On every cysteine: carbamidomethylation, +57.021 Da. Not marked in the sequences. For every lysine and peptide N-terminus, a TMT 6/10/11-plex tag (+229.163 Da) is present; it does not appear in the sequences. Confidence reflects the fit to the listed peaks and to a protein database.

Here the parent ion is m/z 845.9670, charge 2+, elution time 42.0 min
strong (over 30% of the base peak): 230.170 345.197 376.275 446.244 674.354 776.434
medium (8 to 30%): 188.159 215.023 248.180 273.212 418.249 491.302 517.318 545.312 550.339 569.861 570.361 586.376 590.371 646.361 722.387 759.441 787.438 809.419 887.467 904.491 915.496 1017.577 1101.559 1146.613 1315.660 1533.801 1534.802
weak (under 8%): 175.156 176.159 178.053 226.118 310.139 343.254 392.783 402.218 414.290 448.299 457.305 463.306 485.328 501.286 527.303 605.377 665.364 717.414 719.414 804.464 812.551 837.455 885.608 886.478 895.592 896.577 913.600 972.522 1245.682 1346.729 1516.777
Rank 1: DTVEIQGEVDK
Match probability: 99%
Alternative assignments: none
Modifications: only the fixed ones
Chemical formula: C67[13C]8H125N15[15N]2O26
Theoretical neutral mass: 1689.9191 Da
Precursor error: +0.2 ppm
Share of listed intensity explained: 73%
Bonds covered: 10 of 10
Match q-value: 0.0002
Neutral mass: 1689.919 Da
Residues the ladder does not order: none
Fragment annotation:
cleaved tag	230.17
b1	345.20
y1	376.28
a2	418.25
b2	446.24
y2	491.30
a3	517.32
b3-H2O	527.30
b3	545.31
y3	590.37
a4	646.36
y10-NH3 2+	665.36
b4	674.35
y4	719.41
a5	759.44
y5	776.43
b5	787.44
precursor-NH3 2+	837.46
y6-H2O	886.48
y6-NH3	887.47
y6	904.49
b6	915.50
b7	972.52
y7	1017.58
b8	1101.56
y8	1146.61
y9	1245.68
b10	1315.66
y10	1346.73

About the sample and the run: Digestion was done with trypsin.